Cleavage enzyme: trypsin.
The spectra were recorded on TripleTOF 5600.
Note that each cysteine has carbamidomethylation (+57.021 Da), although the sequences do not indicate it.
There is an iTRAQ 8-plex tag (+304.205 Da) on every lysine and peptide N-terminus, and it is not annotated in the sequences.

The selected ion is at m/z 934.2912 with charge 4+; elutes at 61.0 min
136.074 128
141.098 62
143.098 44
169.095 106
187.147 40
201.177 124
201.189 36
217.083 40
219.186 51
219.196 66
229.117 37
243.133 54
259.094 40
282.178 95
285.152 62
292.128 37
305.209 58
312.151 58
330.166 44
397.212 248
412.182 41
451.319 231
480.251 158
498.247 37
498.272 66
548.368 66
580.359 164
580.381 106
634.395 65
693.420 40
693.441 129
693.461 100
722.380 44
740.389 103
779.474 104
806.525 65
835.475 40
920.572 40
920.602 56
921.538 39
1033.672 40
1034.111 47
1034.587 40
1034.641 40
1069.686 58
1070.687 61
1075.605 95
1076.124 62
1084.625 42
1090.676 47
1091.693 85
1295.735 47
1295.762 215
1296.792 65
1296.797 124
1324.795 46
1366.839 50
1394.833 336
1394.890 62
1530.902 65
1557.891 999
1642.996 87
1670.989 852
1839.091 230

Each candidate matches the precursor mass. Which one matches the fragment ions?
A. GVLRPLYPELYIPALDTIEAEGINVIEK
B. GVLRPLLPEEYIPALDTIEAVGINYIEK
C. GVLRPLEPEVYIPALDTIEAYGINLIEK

C, namely GVLRPLEPEVYIPALDTIEAYGINLIEK.

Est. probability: 0.99
Peak identities: 136.074: imm(Y), 217.083: int DT, 229.117: int EV, 243.133: int LE, 292.128: int AYG, 330.166: int LDT, 397.212: int PALD, 451.319: y1, 580.359: y2, 693.441: y3, 806.525: y4, 920.572: y5, 1033.672: y6, 1034.111: b16 2+, 1069.686: b7, 1070.687: b7 iso1, 1075.605: b17-H2O 2+, 1076.124: b17-NH3 2+, 1084.625: b17 2+, 1090.676: y7, 1295.762: b9, 1324.795: y9, 1366.839: a10, 1394.833: b10, 1557.891: b11, 1642.996: a12, 1670.989: b12, 1839.091: b14